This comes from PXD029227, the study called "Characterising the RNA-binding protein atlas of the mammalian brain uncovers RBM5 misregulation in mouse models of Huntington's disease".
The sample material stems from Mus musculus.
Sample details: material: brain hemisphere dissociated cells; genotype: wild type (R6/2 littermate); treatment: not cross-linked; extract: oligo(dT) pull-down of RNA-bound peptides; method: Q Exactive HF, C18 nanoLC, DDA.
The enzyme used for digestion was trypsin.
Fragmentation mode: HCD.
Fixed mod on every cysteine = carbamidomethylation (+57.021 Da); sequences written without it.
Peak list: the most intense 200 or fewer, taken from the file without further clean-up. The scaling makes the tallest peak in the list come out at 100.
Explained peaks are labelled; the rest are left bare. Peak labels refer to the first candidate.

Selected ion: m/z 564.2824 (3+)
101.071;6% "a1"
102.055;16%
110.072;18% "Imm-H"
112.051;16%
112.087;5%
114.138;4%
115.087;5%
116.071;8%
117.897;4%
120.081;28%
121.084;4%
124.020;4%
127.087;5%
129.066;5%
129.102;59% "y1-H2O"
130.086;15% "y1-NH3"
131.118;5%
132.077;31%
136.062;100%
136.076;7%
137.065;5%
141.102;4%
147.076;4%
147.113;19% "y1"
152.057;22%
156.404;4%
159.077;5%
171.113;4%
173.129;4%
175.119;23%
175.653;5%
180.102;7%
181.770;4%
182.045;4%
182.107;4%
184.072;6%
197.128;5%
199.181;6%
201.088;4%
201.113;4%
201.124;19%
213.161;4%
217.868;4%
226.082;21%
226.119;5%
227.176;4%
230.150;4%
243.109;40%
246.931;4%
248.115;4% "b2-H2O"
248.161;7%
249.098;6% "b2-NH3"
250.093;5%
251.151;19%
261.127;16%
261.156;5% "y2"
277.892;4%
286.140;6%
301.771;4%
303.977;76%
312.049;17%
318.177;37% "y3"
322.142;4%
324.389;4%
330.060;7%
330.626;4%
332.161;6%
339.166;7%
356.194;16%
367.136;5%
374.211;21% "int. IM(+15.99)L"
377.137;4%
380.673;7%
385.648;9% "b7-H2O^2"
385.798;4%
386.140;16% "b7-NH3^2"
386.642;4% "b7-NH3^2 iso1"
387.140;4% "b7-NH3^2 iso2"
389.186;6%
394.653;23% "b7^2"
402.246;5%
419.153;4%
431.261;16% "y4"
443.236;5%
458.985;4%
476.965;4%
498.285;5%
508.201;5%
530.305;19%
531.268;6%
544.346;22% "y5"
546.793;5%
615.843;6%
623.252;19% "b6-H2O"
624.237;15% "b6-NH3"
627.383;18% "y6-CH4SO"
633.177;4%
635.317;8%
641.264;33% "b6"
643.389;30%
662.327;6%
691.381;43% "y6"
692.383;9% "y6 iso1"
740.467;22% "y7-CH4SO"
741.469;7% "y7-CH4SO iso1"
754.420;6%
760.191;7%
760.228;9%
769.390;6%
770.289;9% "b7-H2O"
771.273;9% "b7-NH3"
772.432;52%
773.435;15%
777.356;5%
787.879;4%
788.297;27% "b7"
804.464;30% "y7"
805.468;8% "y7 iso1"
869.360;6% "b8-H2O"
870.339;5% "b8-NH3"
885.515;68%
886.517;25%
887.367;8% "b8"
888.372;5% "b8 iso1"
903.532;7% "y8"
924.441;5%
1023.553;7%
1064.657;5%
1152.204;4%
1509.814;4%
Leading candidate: QHSSSNM(+15.99)VIM(+15.99)LIGNK
How sure: 99%
Elemental formula: C69H119N21O24S2 | Theoretical neutral mass: 1689.8178 Da | Precursor error: +4.5 ppm | Explained intensity: 35% | Backbone bonds with an ion: 9 of 14 | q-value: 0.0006 | Residues whose order the peaks leave open: Q1-N6